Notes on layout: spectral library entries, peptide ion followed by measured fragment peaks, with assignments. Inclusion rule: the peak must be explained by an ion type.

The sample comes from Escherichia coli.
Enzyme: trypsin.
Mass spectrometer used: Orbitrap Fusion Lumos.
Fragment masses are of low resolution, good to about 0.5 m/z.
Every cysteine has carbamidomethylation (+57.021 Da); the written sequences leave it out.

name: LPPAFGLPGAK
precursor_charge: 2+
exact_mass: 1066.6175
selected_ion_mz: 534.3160
mz: [857.4, 761.5, 760.5, 690.4, 689.4, 583.3, 555.3, 542.3, 477.7, 429.3, 372.2, 354.2, 345.2, 275.2, 258.1, 257.2, 243.1, 218.1, 211.2, 183.2, 147.1, 120.1]
ab: [60, 7, 16, 9, 18, 9, 9, 12, 18, 18, 100, 7, 5, 17, 14, 12, 5, 13, 25, 38, 15, 16]
ann: ["y9+", "y8+ isotope", "y8+", "y7+ isotope", "y7+", "b6+", "a6+", "y6+", "y10++", "y9++", "y4+", "y4-H2O+", "y7++", "y3+", "y3-NH3+", "y3-H2O+", "y5++", "y2+", "b2+", "a2+", "y1+", "immonium F"]
Probability: 99%

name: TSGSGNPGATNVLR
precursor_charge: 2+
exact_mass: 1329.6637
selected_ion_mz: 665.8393
mz: [1142.5, 828.4, 827.5, 730.3, 673.3, 602.3, 601.3, 501.3, 414.3, 333.1, 315.2, 228.1, 189.1, 175.1, 171.1, 161.1, 157.1]
ab: [14, 43, 100, 22, 13, 24, 17, 29, 17, 24, 14, 13, 19, 28, 21, 15, 15]
ann: ["y12+", "y8+ isotope", "y8+", "y7+", "y6+", "y5+", "b7+", "y4+", "y8++", "b4+", "b4-H2O+", "b3-H2O+", "b2+", "y1+", "b2-H2O+", "a2+", "y1-H2O+"]
Probability: 99%